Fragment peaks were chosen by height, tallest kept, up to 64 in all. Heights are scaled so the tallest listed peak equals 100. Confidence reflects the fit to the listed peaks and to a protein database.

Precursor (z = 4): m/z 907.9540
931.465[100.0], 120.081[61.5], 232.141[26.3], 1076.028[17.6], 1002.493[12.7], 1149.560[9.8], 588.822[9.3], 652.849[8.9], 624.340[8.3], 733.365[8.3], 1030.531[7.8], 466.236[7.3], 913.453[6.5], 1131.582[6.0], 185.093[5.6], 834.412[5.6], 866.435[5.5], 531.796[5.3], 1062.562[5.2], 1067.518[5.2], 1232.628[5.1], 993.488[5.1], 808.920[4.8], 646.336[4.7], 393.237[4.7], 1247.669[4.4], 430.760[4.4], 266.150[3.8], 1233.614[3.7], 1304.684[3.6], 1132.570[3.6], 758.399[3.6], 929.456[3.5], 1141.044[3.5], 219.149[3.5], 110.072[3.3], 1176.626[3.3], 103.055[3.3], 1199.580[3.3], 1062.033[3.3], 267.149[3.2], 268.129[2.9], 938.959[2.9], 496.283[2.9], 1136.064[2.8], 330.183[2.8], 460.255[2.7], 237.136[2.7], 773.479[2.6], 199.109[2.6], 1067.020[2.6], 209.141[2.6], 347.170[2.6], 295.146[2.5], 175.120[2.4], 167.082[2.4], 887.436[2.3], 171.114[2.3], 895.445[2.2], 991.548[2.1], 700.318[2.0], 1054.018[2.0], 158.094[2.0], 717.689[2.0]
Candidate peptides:
1) HVRPGLLSMANAGPNTN[Deamidated]GSQFFVTTVPTSWLDGR	98%
Modified residues: deamidation on N17; Monoisotopic mass: 3627.7892 Da; Mass error: -0.6 ppm; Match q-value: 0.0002; Species: Neurospora crassa; Residues the ladder does not order: H1-V2, P4-L7, P14-N15, G18-Q20
Peaks accounted for:
y1: 175.120
y2: 232.141
y3: 347.170
y4: 460.255
y5: 646.336
y6: 733.365
y7: 834.412
y8: 931.465
y8^2+: 466.236
y9: 1030.531
y10: 1131.582
y11: 1232.628
b2: 237.136
b3: 393.237
b7: 773.479
b8^2+: 430.760
b9: 991.548
b9^2+: 496.283
b10^2+: 531.796
b11: 1176.626
b11^2+: 588.822
b12: 1247.669
b12^2+: 624.340
b13: 1304.684
b13^2+: 652.849
b15^2+: 758.399
b16^2+: 808.920
b17^2+: 866.435
b20^2+: 1002.493
b21^2+: 1076.028
b21^3+: 717.689
b22^2+: 1149.560
y1-17: 158.094
y8-18: 913.453
b19-18^2+: 929.456
b20-18^2+: 993.488
b21-18^2+: 1067.020
b21-17^2+: 1067.518
b22-17^2+: 1141.044
a2: 209.141
GL internal: 171.114
PT internal: 199.109
FF-28 internal: 267.149
FF internal: 295.146
immonium H: 110.072
immonium F: 120.081

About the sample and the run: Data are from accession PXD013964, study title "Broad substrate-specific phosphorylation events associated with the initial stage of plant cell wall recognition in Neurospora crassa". The sample analysed here came from Neurospora crassa. The sample: strain: FGSC 2489; genotype: wild type; medium: Vogel's salts, pre-grown on 2% sucrose; treatment: D-xylose; dose: 2 mM; time: 2 minute. Digestion of the proteins employed trypsin. These spectra were measured on Q Exactive.